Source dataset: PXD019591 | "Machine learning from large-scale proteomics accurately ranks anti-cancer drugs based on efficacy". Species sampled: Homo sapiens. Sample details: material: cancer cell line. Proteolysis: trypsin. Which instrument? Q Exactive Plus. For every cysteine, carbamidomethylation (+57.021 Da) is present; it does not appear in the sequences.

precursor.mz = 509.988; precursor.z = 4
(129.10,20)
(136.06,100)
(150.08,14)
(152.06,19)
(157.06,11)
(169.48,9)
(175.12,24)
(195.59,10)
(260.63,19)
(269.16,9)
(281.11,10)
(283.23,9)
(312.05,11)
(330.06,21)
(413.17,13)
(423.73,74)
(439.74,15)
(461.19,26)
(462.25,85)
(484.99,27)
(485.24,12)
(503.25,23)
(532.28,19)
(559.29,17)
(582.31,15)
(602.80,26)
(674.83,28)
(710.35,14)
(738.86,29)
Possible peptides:
* KS(ph)QHGAGSSVGDASRPPYR | 90%
Matched intensity: 37%
Source protein: Breakpoint cluster region protein (BCR, P11274)
Location: 214-232
Organism: Homo sapiens
Observed mass: 2035.923 Da
Fragment ions: 175.12 -> y(1), 260.63 -> b(5)-H3PO4^2+, 281.11 -> b(4)^2+, 423.73 -> y(7)^2+, 532.28 -> y(4), 559.29 -> y(10)^2+, 602.80 -> y(11)^2+, 674.83 -> y(13)^2+, 710.35 -> y(14)^2+, 738.86 -> y(15)^2+